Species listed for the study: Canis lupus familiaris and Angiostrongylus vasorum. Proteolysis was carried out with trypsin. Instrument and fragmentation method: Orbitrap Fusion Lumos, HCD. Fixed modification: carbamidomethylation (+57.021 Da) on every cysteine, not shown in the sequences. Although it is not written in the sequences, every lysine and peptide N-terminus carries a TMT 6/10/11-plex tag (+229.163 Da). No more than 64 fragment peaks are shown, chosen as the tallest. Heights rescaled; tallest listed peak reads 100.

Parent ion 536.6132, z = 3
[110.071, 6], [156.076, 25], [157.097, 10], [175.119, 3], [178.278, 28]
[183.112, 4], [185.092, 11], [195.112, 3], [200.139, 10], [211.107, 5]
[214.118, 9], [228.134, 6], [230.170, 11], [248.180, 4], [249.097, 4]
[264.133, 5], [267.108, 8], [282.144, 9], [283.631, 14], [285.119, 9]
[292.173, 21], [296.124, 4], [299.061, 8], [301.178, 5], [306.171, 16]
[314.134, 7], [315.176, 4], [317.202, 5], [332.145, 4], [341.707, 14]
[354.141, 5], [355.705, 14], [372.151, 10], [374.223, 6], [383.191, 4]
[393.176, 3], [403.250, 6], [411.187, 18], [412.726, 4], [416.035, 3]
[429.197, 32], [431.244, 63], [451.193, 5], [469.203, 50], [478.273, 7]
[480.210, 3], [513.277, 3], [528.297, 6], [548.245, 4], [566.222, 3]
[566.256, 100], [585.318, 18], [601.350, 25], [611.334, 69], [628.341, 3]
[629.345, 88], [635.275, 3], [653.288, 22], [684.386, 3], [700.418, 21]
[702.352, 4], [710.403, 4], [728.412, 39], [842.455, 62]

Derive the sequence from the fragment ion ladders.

The neutral mass is 1606.818 Da for the 3+ precursor at m/z 536.6132.

y series, read from the C-terminus, beginning at water plus a proton (19.018):
y1 156.076: +137.058 = H
y2 285.119: +129.043 = E
y3 372.151: +87.032 = S
y4 469.203: +97.052 = P
y5 566.256: +97.053 = P
y6 653.288: +87.032 = S
Delta (MH+ - last y): 954.54 = unidentified residues

b series | from N-terminus | start H+ (1.007):
b1 317.202: +316.195 = S with the terminal +229.16
b2 374.223: +57.021 = G
b3 431.244: +57.021 = G
b4 528.297: +97.053 = P
b5 629.345: +101.048 = T
b6 728.412: +99.067 = V
b7 842.455: +114.043 = N

The complement of y 653.288 lies 113.09 from b 842.455: L/I

The matching sequence is SGGPTVNLSPPSEH, which has a calculated mass of 1606.815 Da. The mass differences alone cannot distinguish L from I.

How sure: very high
Fragment matches:
110.071  imm(H)
156.076  y1
157.097  int SP-CO
185.092  int SP
195.112  int PP
200.139  int NL-CO
214.118  int VN
228.134  int NL
230.170  whole tag
264.133  int SPP-H2O
267.108  y2-H2O
282.144  int SPP
283.631  y5++
285.119  y2
296.124  int PSE-H2O
314.134  int PSE
317.202  b1
354.141  y3-H2O
372.151  y3
374.223  b2
403.250  a3
411.187  int PPSE
431.244  b3
451.193  y4-H2O
469.203  y4
528.297  b4
548.245  y5-H2O
566.256  y5
601.350  a5
611.334  b5-H2O
629.345  b5
635.275  y6-H2O
653.288  y6
700.418  a6
710.403  b6-H2O
728.412  b6
842.455  b7